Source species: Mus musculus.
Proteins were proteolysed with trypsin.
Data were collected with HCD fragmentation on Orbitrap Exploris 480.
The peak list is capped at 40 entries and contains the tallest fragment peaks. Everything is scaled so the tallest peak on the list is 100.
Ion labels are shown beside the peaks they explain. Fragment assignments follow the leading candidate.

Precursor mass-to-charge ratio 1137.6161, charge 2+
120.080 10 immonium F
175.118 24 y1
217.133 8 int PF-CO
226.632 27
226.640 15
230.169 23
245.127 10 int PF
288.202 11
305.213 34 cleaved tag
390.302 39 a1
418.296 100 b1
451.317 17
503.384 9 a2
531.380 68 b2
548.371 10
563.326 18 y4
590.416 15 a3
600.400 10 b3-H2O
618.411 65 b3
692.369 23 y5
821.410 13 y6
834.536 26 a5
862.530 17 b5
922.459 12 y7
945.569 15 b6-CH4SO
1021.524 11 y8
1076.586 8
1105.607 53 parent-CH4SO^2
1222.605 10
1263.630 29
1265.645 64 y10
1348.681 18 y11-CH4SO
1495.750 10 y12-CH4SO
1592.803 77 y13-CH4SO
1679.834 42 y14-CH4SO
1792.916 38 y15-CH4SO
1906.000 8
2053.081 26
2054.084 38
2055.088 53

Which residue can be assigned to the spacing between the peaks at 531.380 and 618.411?
The difference is 87.031, which corresponds to serine (S), residue mass 87.032.

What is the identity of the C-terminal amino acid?
R (arginine).

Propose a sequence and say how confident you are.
{"(tmtpro)-LLSPFM(ox)PFVTEELFQR": "90%"}

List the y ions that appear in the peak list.
y1, y4, y5, y6, y7, y8 and y10.